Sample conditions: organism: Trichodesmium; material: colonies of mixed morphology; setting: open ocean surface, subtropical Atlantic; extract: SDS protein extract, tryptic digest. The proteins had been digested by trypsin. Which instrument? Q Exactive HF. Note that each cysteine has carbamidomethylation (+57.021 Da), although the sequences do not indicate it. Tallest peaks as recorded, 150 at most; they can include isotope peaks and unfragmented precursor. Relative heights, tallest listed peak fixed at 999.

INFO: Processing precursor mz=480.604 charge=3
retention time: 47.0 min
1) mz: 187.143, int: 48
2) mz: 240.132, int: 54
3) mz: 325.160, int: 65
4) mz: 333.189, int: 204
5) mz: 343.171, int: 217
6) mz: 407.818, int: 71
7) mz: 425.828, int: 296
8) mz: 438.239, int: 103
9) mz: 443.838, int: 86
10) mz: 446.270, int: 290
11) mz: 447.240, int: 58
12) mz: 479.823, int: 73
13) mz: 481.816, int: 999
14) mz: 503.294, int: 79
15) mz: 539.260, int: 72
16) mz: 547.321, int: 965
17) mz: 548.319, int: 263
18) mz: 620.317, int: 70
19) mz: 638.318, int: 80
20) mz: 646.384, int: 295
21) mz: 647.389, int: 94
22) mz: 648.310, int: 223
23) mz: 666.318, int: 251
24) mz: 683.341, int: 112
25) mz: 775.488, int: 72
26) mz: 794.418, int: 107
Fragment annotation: 333.19 y3+ +TGR, 446.27 y4+ +L, 547.32 y5+ +T, 646.38 y6+ +V, 343.17 b3+ +EGR, 666.32 b6+ +PPE, 794.42 b7+ +K, 447.24 b8++ +V, 325.16 b3-H2O+, 648.31 b6-H2O+, 438.24 b8-H2O++, 548.32 y5+ isotope, 647.39 y6+ isotope
Peptide call: EGRPPEKVTLTGR (0.99)
Calculated mass: 1438.7892 Da